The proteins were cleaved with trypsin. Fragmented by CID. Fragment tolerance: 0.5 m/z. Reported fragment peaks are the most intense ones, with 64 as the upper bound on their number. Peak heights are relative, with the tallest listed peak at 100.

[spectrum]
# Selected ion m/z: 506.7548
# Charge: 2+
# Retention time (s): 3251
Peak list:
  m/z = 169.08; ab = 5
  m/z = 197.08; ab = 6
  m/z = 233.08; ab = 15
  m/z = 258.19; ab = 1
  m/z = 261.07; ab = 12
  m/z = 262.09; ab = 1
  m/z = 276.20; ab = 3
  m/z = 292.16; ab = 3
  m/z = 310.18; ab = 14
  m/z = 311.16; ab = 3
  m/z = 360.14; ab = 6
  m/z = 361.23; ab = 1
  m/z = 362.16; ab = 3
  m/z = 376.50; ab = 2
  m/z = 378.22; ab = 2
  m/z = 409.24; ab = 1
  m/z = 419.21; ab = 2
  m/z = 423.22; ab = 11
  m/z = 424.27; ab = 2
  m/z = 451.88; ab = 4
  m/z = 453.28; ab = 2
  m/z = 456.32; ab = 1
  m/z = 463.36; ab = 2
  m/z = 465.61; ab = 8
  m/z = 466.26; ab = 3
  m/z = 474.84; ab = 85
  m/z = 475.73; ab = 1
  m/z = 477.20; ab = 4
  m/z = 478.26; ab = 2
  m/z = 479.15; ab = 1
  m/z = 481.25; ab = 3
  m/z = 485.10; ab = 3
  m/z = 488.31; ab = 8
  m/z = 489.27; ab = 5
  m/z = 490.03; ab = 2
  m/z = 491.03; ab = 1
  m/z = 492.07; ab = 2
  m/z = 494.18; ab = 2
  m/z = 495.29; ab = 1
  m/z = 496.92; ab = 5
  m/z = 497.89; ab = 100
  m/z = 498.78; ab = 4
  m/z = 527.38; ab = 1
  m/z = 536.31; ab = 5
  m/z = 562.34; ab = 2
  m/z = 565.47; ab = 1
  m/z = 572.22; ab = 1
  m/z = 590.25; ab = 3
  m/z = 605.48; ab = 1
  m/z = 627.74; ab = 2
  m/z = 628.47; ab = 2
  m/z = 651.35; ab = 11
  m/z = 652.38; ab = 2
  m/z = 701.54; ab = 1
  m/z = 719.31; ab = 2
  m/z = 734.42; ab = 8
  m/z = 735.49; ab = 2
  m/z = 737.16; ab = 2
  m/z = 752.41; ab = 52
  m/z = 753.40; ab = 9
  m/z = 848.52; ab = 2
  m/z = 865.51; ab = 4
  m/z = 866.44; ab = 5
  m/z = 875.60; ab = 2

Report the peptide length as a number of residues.
It contains 8 residues.

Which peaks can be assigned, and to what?
precursor-H2O++	497.89
y6	752.41
a2	233.08
b2	261.07
y3	423.22
y5	651.35
y6 iso1	753.40
y6-H2O	734.42
y4	536.31
b7	866.44
b4	477.20
y7	865.51
b3	362.16
b5	590.25
y2	276.20
y5 iso1	652.38
y6-H2O iso1	735.49
b4 iso1	478.26
y3 iso1	424.27

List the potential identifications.
#1 M(+15.99)LTDIFEK: 99%

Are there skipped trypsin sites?
The peptide contains none.

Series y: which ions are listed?
y2, y3, y4, y5, y6 and y7.

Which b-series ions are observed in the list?
b2, b3, b4, b5 and b7.

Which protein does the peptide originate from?
TldD protein (SAMN02745229_01034, A0A1M5WJA1, Butyrivibrio fibrisolvens), residues 1 to 8.